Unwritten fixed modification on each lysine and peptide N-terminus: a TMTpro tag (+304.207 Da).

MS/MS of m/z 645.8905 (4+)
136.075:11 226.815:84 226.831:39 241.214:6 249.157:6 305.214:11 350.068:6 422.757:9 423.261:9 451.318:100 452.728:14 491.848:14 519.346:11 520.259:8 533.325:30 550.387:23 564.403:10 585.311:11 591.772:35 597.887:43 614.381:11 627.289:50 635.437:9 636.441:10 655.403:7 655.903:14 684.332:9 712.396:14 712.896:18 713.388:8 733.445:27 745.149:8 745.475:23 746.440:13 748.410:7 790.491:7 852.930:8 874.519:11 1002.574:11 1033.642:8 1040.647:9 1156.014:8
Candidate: DIIVEQLGVDPDKVK
How sure: 99%
Modifications: only the fixed ones; Chemical formula: C98[13C]21H201N21[15N]6O34; Mass error: -1.0 ppm; Matched intensity: 39%; Bond coverage: 10 of 14; From protein: Acyl carrier protein (acpP, Q6MLJ8); Protein positions: 9-23; Organism: Bdellovibrio bacteriovorus; Observed mass: 2579.533 Da; Stretches of unproven order: D1-I2, I3-V4, G8-V9, P11-D12
Peak labels: {"tag ion": 305.21, "y1": 451.32, "y3^2": 491.85, "b2": 533.33, "y2": 550.39, "y5^2": 597.89, "y6^2": 655.40, "y8^2": 733.45, "b4": 745.48, "b5": 874.52, "b6": 1002.57}

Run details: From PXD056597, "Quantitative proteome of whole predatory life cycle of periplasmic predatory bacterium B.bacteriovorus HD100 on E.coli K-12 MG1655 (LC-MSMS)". The specimen is from Bdellovibrio bacteriovorus HD100. Cleaved with trypsin. The spectra were recorded on Orbitrap Fusion Lumos.